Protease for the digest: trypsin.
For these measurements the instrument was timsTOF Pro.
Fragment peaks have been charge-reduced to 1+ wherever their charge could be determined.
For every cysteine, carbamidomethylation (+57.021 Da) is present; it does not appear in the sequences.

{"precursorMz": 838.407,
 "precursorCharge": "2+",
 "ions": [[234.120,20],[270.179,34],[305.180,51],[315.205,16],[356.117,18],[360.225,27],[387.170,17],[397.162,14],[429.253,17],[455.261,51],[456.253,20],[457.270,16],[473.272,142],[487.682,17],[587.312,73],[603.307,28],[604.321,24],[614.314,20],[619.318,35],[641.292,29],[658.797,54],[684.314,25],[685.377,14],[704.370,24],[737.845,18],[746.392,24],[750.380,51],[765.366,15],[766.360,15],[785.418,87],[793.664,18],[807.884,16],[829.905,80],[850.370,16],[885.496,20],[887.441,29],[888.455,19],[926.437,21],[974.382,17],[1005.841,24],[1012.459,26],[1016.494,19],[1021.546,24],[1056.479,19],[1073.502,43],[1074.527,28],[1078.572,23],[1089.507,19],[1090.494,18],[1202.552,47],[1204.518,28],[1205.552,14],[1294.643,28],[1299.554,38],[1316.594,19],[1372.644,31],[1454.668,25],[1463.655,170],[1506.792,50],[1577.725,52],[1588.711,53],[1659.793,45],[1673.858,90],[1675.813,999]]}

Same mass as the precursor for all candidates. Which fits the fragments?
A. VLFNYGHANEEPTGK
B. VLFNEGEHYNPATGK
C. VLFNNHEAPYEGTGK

VLFNEGEHYNPATGK, listed as B. Tally of matched b and y ions: 8 for A, 16 for B and 7 for C.

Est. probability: 99%
Fragment assignments: 305.180 [y3], 473.272 [y5], 587.312 [y6], 750.380 [y7], 887.441 [y8], 1016.494 [y9], 1073.502 [y10], 1202.552 [y11], 1316.594 [y12], 658.797 [y12²⁺], 1463.655 [y13], 360.225 [b3], 603.307 [b5], 926.437 [b8], 1089.507 [b9], 765.366 [b14²⁺], 455.261 [y5-H2O], 1056.479 [y10-NH3], 1299.554 [y12-NH3], 456.253 [b4-H2O], 1454.668 [b13-H2O], 829.905 [prec-NH3²⁺], 1675.813 [prec]